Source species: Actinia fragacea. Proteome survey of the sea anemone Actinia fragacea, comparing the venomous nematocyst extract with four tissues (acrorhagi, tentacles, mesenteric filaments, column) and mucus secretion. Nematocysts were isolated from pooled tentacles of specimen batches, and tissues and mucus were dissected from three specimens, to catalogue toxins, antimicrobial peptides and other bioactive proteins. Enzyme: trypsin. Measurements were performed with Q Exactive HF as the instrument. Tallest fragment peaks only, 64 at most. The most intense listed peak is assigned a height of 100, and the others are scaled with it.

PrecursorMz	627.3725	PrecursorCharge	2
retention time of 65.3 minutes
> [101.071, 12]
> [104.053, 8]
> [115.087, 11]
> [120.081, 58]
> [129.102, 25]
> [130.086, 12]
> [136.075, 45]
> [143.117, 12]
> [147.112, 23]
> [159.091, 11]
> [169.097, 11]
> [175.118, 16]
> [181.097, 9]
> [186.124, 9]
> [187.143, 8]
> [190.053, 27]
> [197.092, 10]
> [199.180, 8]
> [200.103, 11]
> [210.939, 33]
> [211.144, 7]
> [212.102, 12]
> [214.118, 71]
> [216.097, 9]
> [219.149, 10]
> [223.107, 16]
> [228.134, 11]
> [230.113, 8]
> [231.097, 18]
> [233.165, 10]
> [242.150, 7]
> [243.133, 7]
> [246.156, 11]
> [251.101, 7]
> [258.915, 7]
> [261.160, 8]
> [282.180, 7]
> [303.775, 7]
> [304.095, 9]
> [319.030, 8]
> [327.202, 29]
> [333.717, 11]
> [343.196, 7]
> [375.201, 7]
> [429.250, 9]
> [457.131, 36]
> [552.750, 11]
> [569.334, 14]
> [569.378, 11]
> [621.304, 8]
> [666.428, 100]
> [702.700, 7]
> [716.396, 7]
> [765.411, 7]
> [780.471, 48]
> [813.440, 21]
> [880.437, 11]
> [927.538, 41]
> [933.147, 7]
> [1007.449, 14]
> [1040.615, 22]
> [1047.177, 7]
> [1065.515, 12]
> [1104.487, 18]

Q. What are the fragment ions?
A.
- 175.118: y1
- 246.156: y2
- 569.378: y5
- 666.428: y6
- 333.717: y6^2
- 780.471: y7
- 927.538: y8
- 1040.615: y9
- 214.118: b2
- 327.202: b3
- 197.092: b2-17
- 186.124: a2
- 211.144: PI internal
- 212.102: NP internal
- 228.134: NL internal
- 233.165: LF-28 internal
- 261.160: LF internal
- 375.201: NLF internal
- 120.081: Imm-F

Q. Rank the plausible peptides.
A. {"VNLFNPPIIAR": "99%"}

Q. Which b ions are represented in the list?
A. b2 and b3.

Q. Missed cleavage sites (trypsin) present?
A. No.

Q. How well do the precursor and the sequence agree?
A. Calculated m/z: 627.3719; error: +1.0 ppm.